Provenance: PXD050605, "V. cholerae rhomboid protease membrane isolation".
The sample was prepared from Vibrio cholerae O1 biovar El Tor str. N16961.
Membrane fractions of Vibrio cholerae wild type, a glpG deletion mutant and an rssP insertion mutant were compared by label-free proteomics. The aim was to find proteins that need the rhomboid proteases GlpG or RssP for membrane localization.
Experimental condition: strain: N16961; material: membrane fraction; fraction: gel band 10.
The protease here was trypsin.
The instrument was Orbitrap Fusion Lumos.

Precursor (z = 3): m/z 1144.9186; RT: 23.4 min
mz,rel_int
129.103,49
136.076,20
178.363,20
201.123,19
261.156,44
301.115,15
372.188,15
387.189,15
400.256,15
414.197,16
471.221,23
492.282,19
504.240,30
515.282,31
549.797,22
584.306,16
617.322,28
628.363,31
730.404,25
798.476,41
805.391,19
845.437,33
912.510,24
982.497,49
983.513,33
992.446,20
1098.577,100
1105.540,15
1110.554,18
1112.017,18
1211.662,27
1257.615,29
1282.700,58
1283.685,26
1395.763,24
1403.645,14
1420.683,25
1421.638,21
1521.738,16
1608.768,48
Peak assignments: 261.156 y2 | 504.240 y4 | 617.322 y5 | 730.404 y6 | 845.437 y7 | 982.497 y8 | 1110.554 y9 | 1257.615 y10 | 1420.683 y11 | 1521.738 y12 | 1608.768 y13 | 400.256 b4 | 515.282 b5 | 628.363 b6 | 798.476 b8 | 912.510 b9 | 492.282 b10^2 | 1098.577 b11 | 549.797 b11^2 | 1211.662 b12 | 1282.700 b13 | 1395.763 b14 | 129.103 y1-H2O | 372.188 y3-H2O | 1403.645 y11-NH3 | 201.123 int(TV) | 301.115 int(NAD) | 387.189 int(ATVD) | 414.197 int(LNAD) | 471.221 int(LNEN) | 136.076 imm Y
Suggested sequence: KATVDLGLNADIALGDGTVSTYFQHDILNENK
Posterior probability: 80%
Competing matches: KATVDLGLNADIALGNGTVSTYFQHDILNENK picked at isotope +1, 15%
Measured neutral mass: 3431.734 Da